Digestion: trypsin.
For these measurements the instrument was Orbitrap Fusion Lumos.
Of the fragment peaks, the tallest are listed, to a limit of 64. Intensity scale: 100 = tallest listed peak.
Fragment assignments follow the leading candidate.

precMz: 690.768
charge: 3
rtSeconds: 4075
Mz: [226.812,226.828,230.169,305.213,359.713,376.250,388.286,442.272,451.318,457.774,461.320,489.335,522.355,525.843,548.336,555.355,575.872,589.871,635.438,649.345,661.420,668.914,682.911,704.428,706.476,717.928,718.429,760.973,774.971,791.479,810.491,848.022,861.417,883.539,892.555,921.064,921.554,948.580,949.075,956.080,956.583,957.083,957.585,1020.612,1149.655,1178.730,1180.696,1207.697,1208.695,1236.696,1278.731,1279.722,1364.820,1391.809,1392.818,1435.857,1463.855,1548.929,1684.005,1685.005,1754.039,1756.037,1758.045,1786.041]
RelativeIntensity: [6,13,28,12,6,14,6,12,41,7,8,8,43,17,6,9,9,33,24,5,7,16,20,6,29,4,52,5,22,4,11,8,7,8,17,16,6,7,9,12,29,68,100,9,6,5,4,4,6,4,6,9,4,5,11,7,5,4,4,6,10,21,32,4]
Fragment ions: 451.318 -> y1, 522.355 -> y2, 635.438 -> y3, 706.476 -> y4, 892.555 -> y5, 1020.612 -> y6, 1149.655 -> y7, 791.479 -> y8^2+, 848.022 -> y9^2+, 376.250 -> b1, 489.335 -> b2, 461.320 -> b3^2+, 525.843 -> b4^2+, 1178.730 -> b5, 589.871 -> b5^2+, 1364.820 -> b6, 682.911 -> b6^2+, 1435.857 -> b7, 718.429 -> b7^2+, 1548.929 -> b8, 774.971 -> b8^2+, 810.491 -> b9^2+, 305.213 -> tag ion
Peptide call: [TMTpro]-ALK[TMTpro]EQWAIAK[TMTpro]
Reliability: 0.99
Matched intensity: 43%
Bonds covered: 9 of 9
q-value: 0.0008
Taxon: Bdellovibrio bacteriovorus